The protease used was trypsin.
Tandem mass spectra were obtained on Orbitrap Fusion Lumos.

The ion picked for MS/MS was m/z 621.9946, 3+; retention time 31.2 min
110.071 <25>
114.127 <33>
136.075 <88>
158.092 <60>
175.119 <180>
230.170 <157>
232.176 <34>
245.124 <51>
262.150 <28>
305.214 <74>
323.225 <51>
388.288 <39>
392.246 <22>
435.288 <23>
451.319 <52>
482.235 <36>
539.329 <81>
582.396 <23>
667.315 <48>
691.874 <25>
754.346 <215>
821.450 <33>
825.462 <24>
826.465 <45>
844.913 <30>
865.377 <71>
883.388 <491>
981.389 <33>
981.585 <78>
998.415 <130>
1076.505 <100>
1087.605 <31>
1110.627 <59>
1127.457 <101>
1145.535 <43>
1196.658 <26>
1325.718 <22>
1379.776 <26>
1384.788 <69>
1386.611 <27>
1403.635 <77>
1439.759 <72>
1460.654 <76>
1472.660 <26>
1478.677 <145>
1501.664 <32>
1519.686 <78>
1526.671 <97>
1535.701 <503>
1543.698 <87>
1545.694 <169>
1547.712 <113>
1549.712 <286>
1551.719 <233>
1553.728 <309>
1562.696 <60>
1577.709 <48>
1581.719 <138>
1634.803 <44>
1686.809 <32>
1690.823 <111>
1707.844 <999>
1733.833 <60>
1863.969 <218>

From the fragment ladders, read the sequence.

At charge 3+, a precursor m/z of 621.9946 gives a neutral mass of 1862.962 Da.

y ladder from the C-terminus, baseline water + proton = 19.018:
y1 175.119: +156.101 = R
y2 262.150: +87.031 = S
y4 482.235: +220.085 = a gap (could be G + Y, in either order)
y6 667.315: +185.080 = a gap (could be A + N, or G + Q, in either order)
y7 754.346: +87.031 = S
y8 883.388: +129.042 = E
y9 998.415: +115.027 = D
y10 1127.457: +129.042 = E
Final y -> MH+: 736.51 = K(+304.21) with the terminal +304.21

Starting from a proton (1.007), the b series reads from the N-terminus:
b? 981.585: +980.578 = a stretch of undetermined residues
b? 1110.627: +129.042 = E
b? 1325.718: +215.091 = a gap (could be N + T, or Q + S, in either order)
b? 1439.759: +114.041 = maybe N, or G + G
(MH+ - H2O) less the final b ion: 406.20 = a stretch of undetermined residues

b 1325.718 plus y 667.315 differs from the neutral mass plus two protons by 128.06 = Q
b 1325.718 plus y 482.235 differs from the neutral mass plus two protons by 57.02 = G
b 1439.759 plus y 482.235 differs from the neutral mass plus two protons by 57.02 = G
b 1439.759 plus y 262.150 differs from the neutral mass plus two protons by 163.07 = Y

The sequence assigned to this spectrum is [TMTpro]-K[TMTpro]EDESQGGYSR, and its computed mass is 1862.962 Da.

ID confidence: almost certain
Fragment matches: y_8 at 883.388, precursor at 1863.969, y_7 at 754.346, y_1 at 175.119, y_9 at 998.415, y_10 at 1127.457, Y immonium at 136.075, b_3 at 981.585, whole tag at 305.214, b_8 at 1439.759, y_8-H2O at 865.377, y_1-NH3 at 158.092, b_4 at 1110.627, y_2-NH3 at 245.124, y_6 at 667.315, y_4 at 482.235, y_9-NH3 at 981.389, y_2 at 262.150, b_7++ at 691.874, b_6 at 1325.718